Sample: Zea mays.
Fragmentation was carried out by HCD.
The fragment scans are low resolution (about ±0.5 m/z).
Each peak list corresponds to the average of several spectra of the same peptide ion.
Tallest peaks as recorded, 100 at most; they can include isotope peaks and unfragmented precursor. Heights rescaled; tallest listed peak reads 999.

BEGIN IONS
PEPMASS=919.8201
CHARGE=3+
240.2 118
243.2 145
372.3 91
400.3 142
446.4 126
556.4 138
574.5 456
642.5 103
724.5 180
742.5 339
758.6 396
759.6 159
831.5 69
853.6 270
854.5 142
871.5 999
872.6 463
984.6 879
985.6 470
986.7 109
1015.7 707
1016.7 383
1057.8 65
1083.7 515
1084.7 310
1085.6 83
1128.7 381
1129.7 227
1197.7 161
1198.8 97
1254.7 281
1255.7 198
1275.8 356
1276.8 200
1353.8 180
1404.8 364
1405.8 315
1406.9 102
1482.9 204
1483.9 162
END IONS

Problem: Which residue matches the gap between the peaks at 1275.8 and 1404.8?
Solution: Spacing 129.0 -> glutamate (E), residue mass 129.0.

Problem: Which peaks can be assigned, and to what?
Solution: 871.5 (b8) | 984.6 (b9) | 1015.7 (y9) | 1083.7 (b10) | 985.6 (b9 isotope) | 872.6 (b8 isotope) | 574.5 (y5) | 758.6 (y7) | 1016.7 (y9 isotope) | 1128.7 (y10) | 1404.8 (y12) | 1275.8 (y11) | 742.5 (b7) | 1405.8 (y12 isotope) | 1084.7 (b10 isotope) | 1254.7 (b12) | 853.6 (b8-H2O) | 1129.7 (y10 isotope) | 1482.9 (b14) | 1276.8 (y11 isotope) | 1255.7 (b12 isotope) | 724.5 (b7-H2O) | 1353.8 (b13) | 1483.9 (b14 isotope) | 1197.7 (b11) | 759.6 (y7 isotope) | 854.5 (b8-H2O isotope) | 556.4 (y5-H2O) | 1198.8 (b11 isotope)

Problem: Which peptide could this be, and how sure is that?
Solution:
1) HVIYGATEIVNGVEFIEQLAELGQK, confident, 99%

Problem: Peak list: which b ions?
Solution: b7, b8, b9, b10, b11, b12, b13 and b14.

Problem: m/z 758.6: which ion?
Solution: It is y7 at m/z 758.6: the last 7 residues (LAELGQK), charge 1+.

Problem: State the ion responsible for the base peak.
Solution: The ion b8 accounts for m/z 871.5: the first 8 residues (HVIYGATE), charge 1+.